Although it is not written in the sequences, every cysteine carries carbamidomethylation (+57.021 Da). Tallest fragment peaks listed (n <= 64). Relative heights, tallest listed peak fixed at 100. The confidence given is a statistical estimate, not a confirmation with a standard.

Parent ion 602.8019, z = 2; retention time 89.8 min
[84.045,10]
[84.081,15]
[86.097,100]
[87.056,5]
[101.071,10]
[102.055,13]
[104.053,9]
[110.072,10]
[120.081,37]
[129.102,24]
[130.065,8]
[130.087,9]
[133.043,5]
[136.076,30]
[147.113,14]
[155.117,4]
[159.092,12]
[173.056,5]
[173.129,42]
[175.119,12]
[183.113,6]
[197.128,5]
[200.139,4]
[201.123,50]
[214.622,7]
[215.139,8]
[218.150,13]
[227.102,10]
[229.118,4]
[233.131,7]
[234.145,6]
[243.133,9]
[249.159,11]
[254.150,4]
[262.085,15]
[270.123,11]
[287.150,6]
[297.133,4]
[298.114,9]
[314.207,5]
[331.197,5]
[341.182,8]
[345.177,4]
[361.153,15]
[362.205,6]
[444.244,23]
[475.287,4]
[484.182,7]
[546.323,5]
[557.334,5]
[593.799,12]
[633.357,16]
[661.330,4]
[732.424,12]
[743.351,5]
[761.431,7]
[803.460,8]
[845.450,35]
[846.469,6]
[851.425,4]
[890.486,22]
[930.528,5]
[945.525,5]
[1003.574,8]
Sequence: QWEGFLPEAK
P(correct): 0.99
Mods: none; Monoisotopic mass: 1203.5924 Da; Share of listed intensity explained: 50%; Bond coverage: 5 of 9; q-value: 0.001; Protein: Sorting nexin-2 (NEMVEDRAFT_v1g134716, A7SW17); Position in protein: 379-388; Protein's organism: Nematostella vectensis; Order not shown by the fragments: Q1-E3, G4-F5, P7-E8
Peak annotations:
* 147.113 = y1+
* 218.150 = y2+
* 444.244 = y4+
* 557.334 = y5+
* 761.431 = y7+
* 129.102 = y1-H2O+
* 130.087 = y1-NH3+
* 200.139 = y2-H2O+
* 201.123 = y2-NH3+
* 297.133 = b2-H2O+
* 298.114 = b2-NH3+
* 484.182 = b4-NH3+
* 743.351 = b6-H2O+
* 101.071 = a1+
* 287.150 = a2+
* 593.799 = precursor-H2O++
* 227.102 = int(PE)
* 84.045 = imm E-H2O
* 84.081 = imm K-NH3
* 86.097 = imm L/I
* 102.055 = imm E
* 120.081 = imm F
* 159.092 = imm W

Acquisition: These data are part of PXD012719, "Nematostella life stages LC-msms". Organism: Nematostella vectensis. Digested with trypsin. The instrument in this experiment was Q Exactive; ions were fragmented by HCD.